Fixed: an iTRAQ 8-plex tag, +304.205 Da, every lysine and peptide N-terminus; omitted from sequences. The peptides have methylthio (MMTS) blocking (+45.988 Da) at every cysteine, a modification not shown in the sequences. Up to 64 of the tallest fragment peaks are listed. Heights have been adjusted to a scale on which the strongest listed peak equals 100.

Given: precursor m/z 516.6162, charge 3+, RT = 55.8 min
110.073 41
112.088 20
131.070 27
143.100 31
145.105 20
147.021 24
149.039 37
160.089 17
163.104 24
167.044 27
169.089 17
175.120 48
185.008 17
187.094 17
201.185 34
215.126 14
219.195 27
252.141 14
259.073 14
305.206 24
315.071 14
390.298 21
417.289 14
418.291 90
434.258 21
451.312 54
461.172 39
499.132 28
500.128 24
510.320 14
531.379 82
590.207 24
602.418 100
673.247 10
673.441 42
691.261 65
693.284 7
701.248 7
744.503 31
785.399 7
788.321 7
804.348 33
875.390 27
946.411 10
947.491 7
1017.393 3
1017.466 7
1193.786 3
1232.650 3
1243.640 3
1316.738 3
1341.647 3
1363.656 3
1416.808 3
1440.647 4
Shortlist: {"ILAAALTECHR": "99%"}
Modified residues: only the fixed ones
Chemical formula: C59[13C]7H114N19[15N]O18S2
Calculated mass: 1546.8267 Da
Error: +0.1 ppm
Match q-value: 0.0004
Taxon: Homo sapiens
Observed mass: 1546.827 Da
Residues the ladder does not order: C9-H10
Marked peaks: 110.073 [H immonium] | 112.088 [R-17 immonium] | 175.120 [y1] | 390.298 [a1] | 418.291 [b1] | 461.172 [y3] | 531.379 [b2] | 590.207 [y4] | 602.418 [b3] | 673.247 [y5-18] | 691.261 [y5] | 744.503 [b5] | 804.348 [y6] | 875.390 [y7] | 946.411 [y8] | 1017.466 [y9]

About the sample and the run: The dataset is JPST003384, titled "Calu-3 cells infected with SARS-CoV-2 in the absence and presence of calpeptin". The sample material stems from Homo sapiens. Conditions of this sample: strain: Calu-3; material: cells. Protein cleavage by trypsin. The instrument used was TripleTOF 5600.